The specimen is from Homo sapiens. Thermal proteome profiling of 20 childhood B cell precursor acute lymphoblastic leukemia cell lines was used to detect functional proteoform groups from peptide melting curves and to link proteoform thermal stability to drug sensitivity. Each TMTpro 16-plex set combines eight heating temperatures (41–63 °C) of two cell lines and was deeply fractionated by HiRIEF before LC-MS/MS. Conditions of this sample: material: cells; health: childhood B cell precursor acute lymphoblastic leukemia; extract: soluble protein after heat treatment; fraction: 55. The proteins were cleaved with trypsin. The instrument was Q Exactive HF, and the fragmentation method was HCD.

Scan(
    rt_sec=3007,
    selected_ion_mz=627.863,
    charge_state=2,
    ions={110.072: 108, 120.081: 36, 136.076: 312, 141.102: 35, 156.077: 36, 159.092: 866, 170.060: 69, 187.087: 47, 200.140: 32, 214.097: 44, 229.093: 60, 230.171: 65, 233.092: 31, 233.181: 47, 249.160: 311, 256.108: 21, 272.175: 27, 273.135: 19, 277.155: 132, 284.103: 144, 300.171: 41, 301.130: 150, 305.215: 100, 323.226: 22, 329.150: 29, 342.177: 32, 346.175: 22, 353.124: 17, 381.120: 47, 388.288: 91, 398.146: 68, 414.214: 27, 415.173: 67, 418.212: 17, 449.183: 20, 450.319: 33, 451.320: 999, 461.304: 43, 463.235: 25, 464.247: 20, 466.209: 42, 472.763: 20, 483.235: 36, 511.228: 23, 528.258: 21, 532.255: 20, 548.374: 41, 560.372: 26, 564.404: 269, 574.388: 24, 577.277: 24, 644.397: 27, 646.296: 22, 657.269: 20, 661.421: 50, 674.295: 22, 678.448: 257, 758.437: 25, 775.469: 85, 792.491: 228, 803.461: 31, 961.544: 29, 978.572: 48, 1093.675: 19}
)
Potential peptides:
1. YLWNNIK(tmtpro), firm, 98%
Monoisotopic mass: 1253.7093 Da
Explained intensity: 73%
Bond coverage: 5 of 6
Observed mass: 1253.711 Da
Stretches of unproven order: Y1-L2
Peak assignments: 451.320 is y1; 564.404 is y2; 678.448 is y3; 792.491 is y4; 978.572 is y5; 277.155 is b2; 463.235 is b3; 577.277 is b4; 661.421 is y3-NH3; 775.469 is y4-NH3; 961.544 is y5-NH3; 674.295 is b5-NH3; 249.160 is a2; 229.093 is int. NN; 272.175 is int. LW-CO; 273.135 is int. WN-CO; 300.171 is int. LW; 301.130 is int. WN; 342.177 is int. NNI; 414.214 is int. LWN; 415.173 is int. WNN; 528.258 is int. LWNN; 136.076 is imm(Y); 159.092 is imm(W); 305.215 is intact tag